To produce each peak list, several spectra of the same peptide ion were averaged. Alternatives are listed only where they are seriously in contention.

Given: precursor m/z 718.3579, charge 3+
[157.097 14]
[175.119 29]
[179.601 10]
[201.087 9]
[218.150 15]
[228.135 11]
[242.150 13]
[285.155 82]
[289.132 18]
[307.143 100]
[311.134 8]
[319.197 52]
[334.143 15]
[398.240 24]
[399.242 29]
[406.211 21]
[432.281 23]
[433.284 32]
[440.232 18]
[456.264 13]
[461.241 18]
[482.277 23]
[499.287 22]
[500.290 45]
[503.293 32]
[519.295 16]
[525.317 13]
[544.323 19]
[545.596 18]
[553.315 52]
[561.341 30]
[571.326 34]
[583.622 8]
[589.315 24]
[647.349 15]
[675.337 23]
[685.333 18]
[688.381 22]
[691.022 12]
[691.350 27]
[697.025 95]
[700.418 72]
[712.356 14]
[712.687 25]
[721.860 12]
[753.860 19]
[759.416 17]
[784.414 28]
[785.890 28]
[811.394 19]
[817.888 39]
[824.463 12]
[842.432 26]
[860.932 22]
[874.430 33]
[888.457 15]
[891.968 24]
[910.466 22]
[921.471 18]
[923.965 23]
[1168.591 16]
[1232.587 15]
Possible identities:
- RM(ox)SVVVAENTEHHQLVC(cam)K, 99%
PTMs: oxidation on M2 and carbamidomethylation on C17; Chemical formula: C89H149N29O29S2; Calculated mass: 2152.0517 Da; Bond coverage: 10 of 17; Protein: Magnesium-transporting ATPase, P-type 1 (mgtA, P0ABB8); Species: Escherichia coli
Fragment matches: y2-H2O at 289.132 | y2 at 307.143 | int. M(ox)SV at 334.143 | y3 at 406.211 | y7++ at 461.241 | y4 at 519.295 | b5-CH4SO at 525.317 | b5 at 589.315 | y5 at 647.349 | b12++ at 685.333 | b6 at 688.381 | precursor-CH4SO+++ at 697.025 | precursor-H2O+++ at 712.356 | precursor-NH3+++ at 712.687 | b13++ at 753.860 | b7 at 759.416 | y6 at 784.414 | b14++ at 817.888 | b8-CH4SO at 824.463 | b15++ at 874.430 | b8 at 888.457 | y7 at 921.471 | b16++ at 923.965 | b11-CH4SO at 1168.591 | b11 at 1232.587

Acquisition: The analysed material came from Escherichia coli. Fragmentation technique: HCD.